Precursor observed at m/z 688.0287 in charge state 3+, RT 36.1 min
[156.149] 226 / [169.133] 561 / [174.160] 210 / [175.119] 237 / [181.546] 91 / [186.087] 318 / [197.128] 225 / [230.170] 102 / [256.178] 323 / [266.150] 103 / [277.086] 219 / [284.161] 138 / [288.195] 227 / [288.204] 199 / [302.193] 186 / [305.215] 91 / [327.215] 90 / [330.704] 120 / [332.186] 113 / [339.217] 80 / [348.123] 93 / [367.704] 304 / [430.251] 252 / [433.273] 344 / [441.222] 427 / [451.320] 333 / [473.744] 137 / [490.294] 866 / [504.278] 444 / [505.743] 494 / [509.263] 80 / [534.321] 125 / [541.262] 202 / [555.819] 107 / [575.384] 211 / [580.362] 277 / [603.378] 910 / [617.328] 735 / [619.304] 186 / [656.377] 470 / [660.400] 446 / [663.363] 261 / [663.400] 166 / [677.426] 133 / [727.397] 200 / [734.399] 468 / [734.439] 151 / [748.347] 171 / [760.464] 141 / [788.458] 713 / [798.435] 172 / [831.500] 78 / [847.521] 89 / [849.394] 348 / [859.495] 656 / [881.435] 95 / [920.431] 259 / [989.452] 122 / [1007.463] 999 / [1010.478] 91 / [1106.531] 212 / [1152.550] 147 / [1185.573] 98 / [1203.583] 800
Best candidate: (+304.21)-QGIGQAPVSATEDSEIR 99%
Modifications: a TMTpro tag on the N-terminus; Theoretical neutral mass: 2061.0663 Da; Mass error: -1.0 ppm; Share of listed intensity explained: 55%; Cleavages seen: 15 of 16; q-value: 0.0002; Protein: AarF domain-containing protein kinase 1 (Adck1, Q9D0L4); Species: Mus musculus
Assigned peaks: [(1007.46, "y9"), (603.38, "b3"), (490.29, "b2"), (1203.58, "y11"), (788.46, "b5"), (859.50, "b6"), (169.13, "int(PV-CO)"), (660.40, "b4"), (504.28, "y4"), (849.39, "y7"), (433.27, "b1"), (186.09, "int(GQ)"), (920.43, "y8"), (175.12, "y1"), (197.13, "int(PV)"), (1106.53, "y10"), (575.38, "a3"), (288.20, "y2"), (619.30, "y5"), (748.35, "y6"), (760.46, "a5"), (284.16, "int(PVS)"), (989.45, "y9-H2O"), (266.15, "int(PVS-H2O)"), (1185.57, "y11-H2O"), (305.22, "tag ion"), (831.50, "a6")]

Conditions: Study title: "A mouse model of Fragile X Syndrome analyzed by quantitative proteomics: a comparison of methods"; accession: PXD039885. The sample under study is from Mus musculus. The sample: material: cerebellum; tmt mix: wild type and Fmr1 knockout. The proteins had been digested by trypsin. Instrument: Orbitrap Eclipse (fragmentation by HCD).